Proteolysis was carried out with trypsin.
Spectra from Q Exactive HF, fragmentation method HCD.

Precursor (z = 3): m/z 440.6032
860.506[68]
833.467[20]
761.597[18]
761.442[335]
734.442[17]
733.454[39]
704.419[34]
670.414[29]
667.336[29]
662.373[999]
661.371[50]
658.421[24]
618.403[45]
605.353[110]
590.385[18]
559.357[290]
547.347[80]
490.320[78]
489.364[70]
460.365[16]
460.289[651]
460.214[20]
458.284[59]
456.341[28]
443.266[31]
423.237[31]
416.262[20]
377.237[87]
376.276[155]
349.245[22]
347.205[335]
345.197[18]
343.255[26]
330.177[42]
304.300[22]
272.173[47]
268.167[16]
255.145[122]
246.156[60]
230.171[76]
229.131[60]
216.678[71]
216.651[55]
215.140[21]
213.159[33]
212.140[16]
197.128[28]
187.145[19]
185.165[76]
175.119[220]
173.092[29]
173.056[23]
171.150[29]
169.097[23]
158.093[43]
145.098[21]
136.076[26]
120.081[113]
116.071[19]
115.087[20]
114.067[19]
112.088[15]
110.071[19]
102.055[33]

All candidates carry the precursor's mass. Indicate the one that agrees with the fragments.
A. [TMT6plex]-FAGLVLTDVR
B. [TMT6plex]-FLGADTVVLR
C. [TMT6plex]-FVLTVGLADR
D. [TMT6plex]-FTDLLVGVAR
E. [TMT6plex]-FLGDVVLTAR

[TMT6plex]-FLGDVVLTAR, option E.

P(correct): 99%
Marked peaks: 112.088 [imm. R-NH3], 120.081 [imm. F], 145.098 [internal TA-CO], 158.093 [y(1)-NH3], 173.056 [internal GD], 173.092 [internal TA], 175.119 [y(1)], 185.165 [internal VL-CO], 187.145 [internal LT-CO], 197.128 [internal LT-H2O], 213.159 [internal VL], 215.140 [internal LT], 229.131 [y(2)-NH3], 230.171 [cleaved tag], 246.156 [y(2)], 330.177 [y(3)-NH3], 347.205 [y(3)], 349.245 [a(1)], 377.237 [b(1)], 443.266 [y(4)-NH3], 460.289 [y(4)], 490.320 [b(2)], 547.347 [b(3)], 559.357 [y(5)], 658.421 [y(6)], 662.373 [b(4)], 761.442 [b(5)], 860.506 [b(6)]